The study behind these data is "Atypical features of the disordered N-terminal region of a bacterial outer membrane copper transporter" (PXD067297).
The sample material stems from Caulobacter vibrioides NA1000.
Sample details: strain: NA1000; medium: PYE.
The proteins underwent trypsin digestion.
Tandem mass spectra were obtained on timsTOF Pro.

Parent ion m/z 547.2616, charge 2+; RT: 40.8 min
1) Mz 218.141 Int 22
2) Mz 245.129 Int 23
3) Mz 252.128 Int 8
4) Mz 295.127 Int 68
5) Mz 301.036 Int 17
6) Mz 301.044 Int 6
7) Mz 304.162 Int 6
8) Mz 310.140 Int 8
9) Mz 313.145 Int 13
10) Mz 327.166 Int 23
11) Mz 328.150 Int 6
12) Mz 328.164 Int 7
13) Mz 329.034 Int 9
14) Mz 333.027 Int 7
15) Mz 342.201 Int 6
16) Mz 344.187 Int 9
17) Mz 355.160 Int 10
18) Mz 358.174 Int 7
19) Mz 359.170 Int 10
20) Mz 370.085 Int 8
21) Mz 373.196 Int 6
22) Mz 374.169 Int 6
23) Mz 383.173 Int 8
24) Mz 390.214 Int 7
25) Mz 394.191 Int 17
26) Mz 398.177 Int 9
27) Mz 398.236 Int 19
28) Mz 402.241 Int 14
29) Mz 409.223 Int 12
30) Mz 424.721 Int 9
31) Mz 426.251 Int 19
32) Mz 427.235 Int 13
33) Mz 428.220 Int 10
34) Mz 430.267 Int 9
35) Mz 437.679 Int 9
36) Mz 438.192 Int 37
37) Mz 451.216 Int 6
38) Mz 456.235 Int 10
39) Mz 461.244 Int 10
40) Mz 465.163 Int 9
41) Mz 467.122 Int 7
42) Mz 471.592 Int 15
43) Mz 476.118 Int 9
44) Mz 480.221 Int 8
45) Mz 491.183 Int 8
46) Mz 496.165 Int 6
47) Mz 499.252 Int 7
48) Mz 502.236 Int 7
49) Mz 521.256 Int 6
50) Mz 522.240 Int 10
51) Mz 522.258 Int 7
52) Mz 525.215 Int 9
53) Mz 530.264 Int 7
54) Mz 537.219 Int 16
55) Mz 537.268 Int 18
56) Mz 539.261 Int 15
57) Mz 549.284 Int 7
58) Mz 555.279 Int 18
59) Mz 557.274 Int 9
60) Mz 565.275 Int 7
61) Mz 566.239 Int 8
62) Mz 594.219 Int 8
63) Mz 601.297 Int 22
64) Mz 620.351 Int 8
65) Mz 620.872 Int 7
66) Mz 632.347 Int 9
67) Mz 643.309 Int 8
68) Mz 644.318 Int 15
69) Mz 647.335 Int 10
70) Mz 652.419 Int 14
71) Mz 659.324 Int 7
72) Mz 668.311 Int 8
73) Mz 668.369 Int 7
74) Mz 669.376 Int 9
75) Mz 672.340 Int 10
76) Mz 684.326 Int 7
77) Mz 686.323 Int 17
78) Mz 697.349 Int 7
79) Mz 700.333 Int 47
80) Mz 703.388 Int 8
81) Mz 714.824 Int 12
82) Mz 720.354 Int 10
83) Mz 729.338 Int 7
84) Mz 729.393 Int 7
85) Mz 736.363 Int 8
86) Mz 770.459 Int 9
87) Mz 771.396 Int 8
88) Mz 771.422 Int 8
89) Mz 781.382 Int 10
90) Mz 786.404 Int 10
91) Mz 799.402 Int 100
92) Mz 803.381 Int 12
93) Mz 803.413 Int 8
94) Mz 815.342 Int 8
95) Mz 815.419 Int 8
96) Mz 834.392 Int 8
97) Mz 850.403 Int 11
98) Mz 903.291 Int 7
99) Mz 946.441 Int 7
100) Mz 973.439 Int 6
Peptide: MIEPTAGVFE
Probability: 0.98
Modifications: none; Molecular formula: C49H76N10O16S; Explained intensity: 29%; Backbone bonds with an ion: 6 of 9; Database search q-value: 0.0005; Organism: Caulobacter vibrioides; Neutral mass: 1092.509 Da; Specificity: one end was not made by the enzyme
Identified fragments: 295.13: y2+, 394.19: y3+, 451.22: y4+, 522.26: y5+, 720.35: y7+, 245.13: b2+, 374.17: b3+, 643.31: b6+, 700.33: b7+, 799.40: b8+, 781.38: b8-H2O+, 304.16: int GVF, 310.14: int EPT-H2O, 327.17: int PTAG, 328.15: int EPT